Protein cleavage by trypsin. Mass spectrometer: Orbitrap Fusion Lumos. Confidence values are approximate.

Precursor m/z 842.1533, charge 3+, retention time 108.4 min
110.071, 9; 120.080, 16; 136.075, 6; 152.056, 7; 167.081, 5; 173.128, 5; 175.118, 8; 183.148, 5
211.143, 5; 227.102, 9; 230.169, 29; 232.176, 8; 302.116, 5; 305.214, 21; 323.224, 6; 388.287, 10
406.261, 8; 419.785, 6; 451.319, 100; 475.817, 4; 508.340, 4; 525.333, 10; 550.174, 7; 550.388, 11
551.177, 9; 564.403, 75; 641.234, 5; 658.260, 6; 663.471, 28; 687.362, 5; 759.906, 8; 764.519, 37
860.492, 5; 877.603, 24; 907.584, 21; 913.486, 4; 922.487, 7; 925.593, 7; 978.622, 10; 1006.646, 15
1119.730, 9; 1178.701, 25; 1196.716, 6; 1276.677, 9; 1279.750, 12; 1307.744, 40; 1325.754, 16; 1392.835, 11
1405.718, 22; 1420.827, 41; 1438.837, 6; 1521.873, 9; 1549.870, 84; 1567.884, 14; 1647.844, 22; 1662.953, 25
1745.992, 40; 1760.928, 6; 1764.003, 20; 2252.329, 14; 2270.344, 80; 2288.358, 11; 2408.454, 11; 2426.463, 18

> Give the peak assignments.
  305.214 intact tag
  406.261 b1
  419.785 b2^2
  451.319 y1
  525.333 b5-H3PO4^2
  564.403 y2
  663.471 y3
  759.906 b8^2
  764.519 y4
  877.603 y5
  907.584 b3-H3PO4
  922.487 b11-H2O^2
  978.622 b4-H3PO4
  1006.646 y6
  1119.730 y7
  1178.701 b6-H3PO4
  1276.677 b6
  1307.744 b7-H3PO4
  1405.718 b7
  1420.827 b8-H3PO4
  1549.870 b9-H3PO4
  1647.844 b9
  1662.953 b10-H3PO4
  1760.928 b10
  1764.003 b11-H3PO4

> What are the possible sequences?
(tmtpro)-TK(tmtpro)S(ph)AAEELELTVLK(tmtpro)
Assignment confidence: 99%

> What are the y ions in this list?
y1, y2, y3, y4, y5, y6 and y7.

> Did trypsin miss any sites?
Missed cleavages: 1; C-terminal to K2.